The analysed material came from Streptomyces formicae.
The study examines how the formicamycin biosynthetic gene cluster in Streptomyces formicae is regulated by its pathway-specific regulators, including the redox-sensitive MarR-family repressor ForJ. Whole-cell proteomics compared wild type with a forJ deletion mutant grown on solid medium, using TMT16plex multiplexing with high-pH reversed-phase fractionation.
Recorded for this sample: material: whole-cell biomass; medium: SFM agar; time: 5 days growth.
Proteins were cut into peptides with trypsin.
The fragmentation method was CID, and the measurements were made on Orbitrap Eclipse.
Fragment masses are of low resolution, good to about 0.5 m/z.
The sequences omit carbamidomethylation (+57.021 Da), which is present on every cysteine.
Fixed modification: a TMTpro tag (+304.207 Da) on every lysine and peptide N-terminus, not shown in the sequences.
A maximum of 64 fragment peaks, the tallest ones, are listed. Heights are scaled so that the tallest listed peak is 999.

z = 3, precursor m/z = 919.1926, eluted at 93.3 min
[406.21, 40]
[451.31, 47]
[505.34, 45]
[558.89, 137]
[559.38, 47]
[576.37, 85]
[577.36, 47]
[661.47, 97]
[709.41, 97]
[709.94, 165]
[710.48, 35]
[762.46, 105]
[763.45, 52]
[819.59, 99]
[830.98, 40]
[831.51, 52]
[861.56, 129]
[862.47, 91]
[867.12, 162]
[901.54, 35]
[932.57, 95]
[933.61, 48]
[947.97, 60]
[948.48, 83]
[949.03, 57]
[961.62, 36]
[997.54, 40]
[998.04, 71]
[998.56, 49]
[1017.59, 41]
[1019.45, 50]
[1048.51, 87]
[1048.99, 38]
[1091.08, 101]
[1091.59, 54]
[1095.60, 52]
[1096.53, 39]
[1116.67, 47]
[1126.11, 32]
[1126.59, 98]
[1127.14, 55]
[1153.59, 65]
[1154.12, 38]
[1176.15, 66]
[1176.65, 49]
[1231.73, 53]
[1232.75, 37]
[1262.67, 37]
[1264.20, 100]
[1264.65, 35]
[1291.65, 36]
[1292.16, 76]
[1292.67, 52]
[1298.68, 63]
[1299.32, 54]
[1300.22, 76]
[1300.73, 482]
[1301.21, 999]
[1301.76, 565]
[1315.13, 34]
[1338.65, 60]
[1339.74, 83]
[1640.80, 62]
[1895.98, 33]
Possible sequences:
  TVAWVAYGADSVDVLSRPLK: very strong
Modifications: only the fixed ones | Molecular formula: C114[13C]14H205N27[15N]4O35 | Calculated monoisotopic mass: 2754.5565 Da | Precursor mass error: -0.2 ppm | Bonds covered: 13 of 19 | Source protein: Zinc metalloproteinase / aureolysin (KY5_6977c, A0A291QKM1) | Residues: 694-713 | Measured neutral mass: 2754.556 Da | Order not fixed by the main ion series: G8-D10, S11-V12, L15-R17, P18-L19
Identified fragments: 406.21 (b1), 451.31 (y1), 505.34 (b2), 558.89 (y7 2+), 576.37 (b3), 661.47 (y3), 709.41 (y10 2+), 762.46 (b4), 763.45 (b4 13C), 830.98 (y13 2+), 861.56 (b5), 862.47 (b5 13C), 932.57 (b6), 933.61 (b6 13C), 948.48 (y15 2+), 998.04 (y16 2+), 1017.59 (y6), 1048.51 (b17 2+), 1091.08 (y17 2+), 1095.60 (b7), 1116.67 (y7), 1126.59 (y18 2+), 1153.59 (b19 2+), 1176.15 (y19 2+), 1231.73 (y8), 1232.75 (y8 13C), 1338.65 (b10)